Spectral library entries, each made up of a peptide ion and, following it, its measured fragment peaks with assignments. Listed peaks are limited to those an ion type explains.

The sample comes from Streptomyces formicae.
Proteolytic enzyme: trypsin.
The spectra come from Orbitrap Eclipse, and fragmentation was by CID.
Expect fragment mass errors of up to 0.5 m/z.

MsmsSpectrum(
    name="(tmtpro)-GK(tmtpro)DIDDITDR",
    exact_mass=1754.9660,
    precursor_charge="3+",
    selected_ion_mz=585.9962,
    mzs=np.array([175.1, 397.7, 455.3, 504.3, 505.3, 511.8, 569.3, 619.3, 620.3, 627.0, 683.4, 733.9, 734.4, 791.4, 847.4, 848.4]),
    intensities=np.array([9, 2, 53, 49, 6, 5, 50, 33, 7, 100, 11, 6, 5, 63, 24, 7]),
    label=["y1", "b2²⁺", "b3²⁺", "y4", "y4 M+1", "b4²⁺", "b5²⁺", "y5", "y5 M+1", "b6²⁺", "b7²⁺", "b8²⁺", "y6", "b9²⁺", "y7", "y7 M+1"]
)
Match probability: 99%

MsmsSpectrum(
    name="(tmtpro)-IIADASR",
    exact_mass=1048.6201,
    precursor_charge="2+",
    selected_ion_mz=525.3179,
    mzs=np.array([175.1, 245.2, 315.2, 333.2, 390.3, 418.3, 516.3, 531.4, 602.4, 632.3, 633.3, 717.5, 718.5, 788.5, 875.5]),
    intensities=np.array([6, 2, 3, 81, 3, 16, 20, 4, 4, 12, 1, 100, 3, 9, 11]),
    label=["y1", "y2-NH3", "y3-H2O", "y3", "a1", "b1", "precursor-H2O²⁺", "b2", "b3", "y6", "y6 M+1", "b4", "b4 M+1", "b5", "b6"]
)
Match probability: 95%

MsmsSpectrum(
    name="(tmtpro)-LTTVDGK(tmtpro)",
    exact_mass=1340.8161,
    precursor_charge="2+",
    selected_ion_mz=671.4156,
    mzs=np.array([390.3, 418.3, 451.2, 508.3, 509.4, 519.3, 620.3, 623.4, 662.4, 701.4, 719.5, 722.5, 823.5, 834.5, 835.4, 891.5, 924.6, 925.4]),
    intensities=np.array([9, 37, 6, 100, 7, 19, 11, 34, 57, 8, 18, 11, 20, 97, 17, 7, 45, 7]),
    label=["a1", "b1", "y1", "y2", "y2 M+1", "b2", "b3", "y3", "precursor-H2O²⁺", "b4-H2O", "b4", "y4", "y5", "b5", "b5 M+1", "b6", "y6", "y6 M+1"]
)
Match probability: 99%